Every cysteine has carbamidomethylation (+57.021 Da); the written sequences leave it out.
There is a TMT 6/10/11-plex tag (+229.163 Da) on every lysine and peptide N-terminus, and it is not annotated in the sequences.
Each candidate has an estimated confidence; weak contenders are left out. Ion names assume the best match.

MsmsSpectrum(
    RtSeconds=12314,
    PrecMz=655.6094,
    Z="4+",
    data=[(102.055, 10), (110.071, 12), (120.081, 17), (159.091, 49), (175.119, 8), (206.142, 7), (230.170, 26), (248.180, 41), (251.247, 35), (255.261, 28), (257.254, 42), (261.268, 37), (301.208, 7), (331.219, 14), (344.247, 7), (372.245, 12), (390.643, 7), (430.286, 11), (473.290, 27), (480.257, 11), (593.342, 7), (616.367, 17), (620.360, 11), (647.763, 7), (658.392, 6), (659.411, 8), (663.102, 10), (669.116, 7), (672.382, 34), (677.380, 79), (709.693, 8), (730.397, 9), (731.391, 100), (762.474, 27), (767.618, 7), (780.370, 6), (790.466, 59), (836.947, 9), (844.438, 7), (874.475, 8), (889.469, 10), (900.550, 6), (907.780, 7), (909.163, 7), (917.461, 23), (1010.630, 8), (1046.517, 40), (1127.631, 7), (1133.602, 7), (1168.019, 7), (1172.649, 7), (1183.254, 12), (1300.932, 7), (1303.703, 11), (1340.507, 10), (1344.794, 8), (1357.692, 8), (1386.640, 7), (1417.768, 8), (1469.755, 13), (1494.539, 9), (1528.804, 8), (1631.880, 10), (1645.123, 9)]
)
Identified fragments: 175.119 -> y1 +R; 672.382 -> y5; 331.219 -> b1 +T; 430.286 -> b2 +V; 616.367 -> b3 +W; 731.391 -> b4 +D; 917.461 -> b5 +W; 1046.517 -> b6 +E; 1172.649 -> b15^2; 102.055 -> imm. E; 159.091 -> imm. W; 230.170 -> tag ion
ID: TVWDWELMNSVKPIWTR
Est. probability: 99%
Chemical formula: C117[13C]8H189N27[15N]2O30S
Calculated mass: 2618.4085 Da
Error: -0.0 ppm
Explained intensity: 31%
Bond coverage: 9 of 16
Measured neutral mass: 2618.408 Da

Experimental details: The sample analysed here came from Mytilus galloprovincialis. Experimental condition: run type: fraction series; material: gills; mixed conditions: control, solvent control (acetone) and TDCPP 10 µg/L at 7 and 28 days; extract: high pH reversed-phase peptide fraction; fraction: fraction 8. The proteins had been digested by trypsin. The instrument used was LTQ Orbitrap Elite.